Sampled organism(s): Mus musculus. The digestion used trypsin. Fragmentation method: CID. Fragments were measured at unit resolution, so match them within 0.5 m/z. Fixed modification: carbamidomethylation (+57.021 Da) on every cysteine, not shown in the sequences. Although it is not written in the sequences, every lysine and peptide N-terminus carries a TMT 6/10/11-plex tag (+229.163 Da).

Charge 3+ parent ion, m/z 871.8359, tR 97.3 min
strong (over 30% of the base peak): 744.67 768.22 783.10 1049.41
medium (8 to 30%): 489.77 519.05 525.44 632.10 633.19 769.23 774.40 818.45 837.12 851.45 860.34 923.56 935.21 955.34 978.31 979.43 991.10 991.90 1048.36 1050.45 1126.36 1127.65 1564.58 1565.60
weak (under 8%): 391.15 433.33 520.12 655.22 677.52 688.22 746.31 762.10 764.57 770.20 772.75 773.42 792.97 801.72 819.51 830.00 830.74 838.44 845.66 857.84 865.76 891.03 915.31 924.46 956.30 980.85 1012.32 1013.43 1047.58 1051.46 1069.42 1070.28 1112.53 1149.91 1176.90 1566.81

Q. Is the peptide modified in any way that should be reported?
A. No modifications to list.

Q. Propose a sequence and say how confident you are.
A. APVSALPLAPNNLGGGPIILGAESR
Match confidence: very strong
Not ruled out: -

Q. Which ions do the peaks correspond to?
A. b8^2+ (489.77); y5 (519.05); y5 13C (520.12); y6 (632.10); y6 13C (633.19); b5 (655.22); b13^2+ (744.67); b6 (768.22); b6 13C (769.23); b14^2+ (772.75); y16^2+ (783.10); y17^2+ (818.45); b16^2+ (830.00); y19^2+ (923.56); b18^2+ (935.21); y9 (955.34); y9 13C (956.30); b8 (978.31); b8 13C (979.43); b19^2+ (991.90); y10 (1012.32); y10 13C (1013.43); b20^2+ (1048.36); b9 (1049.41); b9 13C (1050.45); y11 (1069.42); y11 13C (1070.28); y12 (1126.36); y16 (1564.58)

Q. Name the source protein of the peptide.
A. Syntaxin-5 (Stx5, Q8K1E0), residues 214 to 238 (not unique: other genes encoding it, 1).

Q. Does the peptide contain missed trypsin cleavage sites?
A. No, none.

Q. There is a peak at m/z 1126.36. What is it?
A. What appears at m/z 1126.36 is y12, namely the last 12 residues (GGGPIILGAESR), charge 1+.

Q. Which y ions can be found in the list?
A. y5, y6, y9, y10, y11, y12, y16, y17 and y19.